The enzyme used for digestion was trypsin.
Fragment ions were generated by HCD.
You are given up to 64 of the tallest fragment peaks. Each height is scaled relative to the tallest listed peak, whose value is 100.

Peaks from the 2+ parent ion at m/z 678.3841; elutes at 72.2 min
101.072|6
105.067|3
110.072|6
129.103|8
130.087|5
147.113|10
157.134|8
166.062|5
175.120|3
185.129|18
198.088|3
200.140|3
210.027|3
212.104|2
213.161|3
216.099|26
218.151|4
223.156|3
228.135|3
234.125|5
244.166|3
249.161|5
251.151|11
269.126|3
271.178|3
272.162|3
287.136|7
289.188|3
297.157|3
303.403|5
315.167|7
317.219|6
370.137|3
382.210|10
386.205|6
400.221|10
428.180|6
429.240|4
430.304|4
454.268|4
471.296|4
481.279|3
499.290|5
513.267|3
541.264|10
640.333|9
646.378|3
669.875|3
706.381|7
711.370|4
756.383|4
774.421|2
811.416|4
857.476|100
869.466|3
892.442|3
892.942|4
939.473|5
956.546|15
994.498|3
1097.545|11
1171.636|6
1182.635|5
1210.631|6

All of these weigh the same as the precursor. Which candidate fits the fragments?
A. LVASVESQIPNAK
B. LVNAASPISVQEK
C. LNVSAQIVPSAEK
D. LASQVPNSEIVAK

The answer is D.

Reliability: confident, 99%
Annotation: 101.072 imm(Q) | 129.103 y1-H2O | 130.087 y1-NH3 | 147.113 y1 | 157.134 a2 | 185.129 b2 | 198.088 int(SQ-H2O) | 200.140 y2-H2O | 212.104 int(PN) | 213.161 int(IV) | 216.099 int(SQ) | 218.151 y2 | 228.135 int(QV) | 244.166 a3 | 269.126 int(ASQ-H2O) | 272.162 b3 | 287.136 int(ASQ) | 297.157 int(SQV-H2O) | 315.167 int(SQV) | 317.219 y3 | 382.210 b4-H2O | 386.205 int(ASQV) | 400.221 b4 | 428.180 int(PNSE) | 429.240 y8^2+ | 430.304 y4 | 471.296 a5 | 481.279 b5-H2O | 499.290 b5 | 541.264 int(PNSEI) | 640.333 int(PNSEIV) | 646.378 y6 | 669.875 precursor-NH3^2+ | 857.476 y8 | 956.546 y9 | 1171.636 y11